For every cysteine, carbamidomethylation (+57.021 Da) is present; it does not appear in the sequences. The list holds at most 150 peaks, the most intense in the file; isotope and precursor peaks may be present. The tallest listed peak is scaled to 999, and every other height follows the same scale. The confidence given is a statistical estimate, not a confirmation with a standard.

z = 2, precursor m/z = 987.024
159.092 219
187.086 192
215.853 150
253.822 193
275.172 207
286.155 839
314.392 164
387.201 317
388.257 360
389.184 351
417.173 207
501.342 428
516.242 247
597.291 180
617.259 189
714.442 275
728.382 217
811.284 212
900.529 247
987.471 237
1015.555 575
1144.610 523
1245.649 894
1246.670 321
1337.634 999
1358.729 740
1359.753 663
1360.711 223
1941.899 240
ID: VWTEVLTEDWNVLLQK (confidence 99%)
PTMs: none; Elemental formula: C92H141N21O27; Calculated monoisotopic mass: 1972.0306 Da; Intensity explained: 59%; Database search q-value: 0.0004; Order not shown by the fragments: V1-W2, N11-V12, Q15-K16
What each peak is: {"275.172": "y2+", "388.257": "y3+", "501.342": "y4+", "714.442": "y6+", "900.529": "y7+", "1015.555": "y8+", "1144.610": "y9+", "1245.649": "y10+", "1358.729": "y11+", "286.155": "b2+", "387.201": "b3+", "516.242": "b4+", "597.291": "b5-H2O+", "417.173": "internal-WTE", "159.092": "Imm-W"}

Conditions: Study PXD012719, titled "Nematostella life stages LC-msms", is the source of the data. The sample analysed here came from Nematostella vectensis. Digestion protease: trypsin. Acquisition instrument: Q Exactive. Charge deconvolution was applied to those fragments whose charge was readable.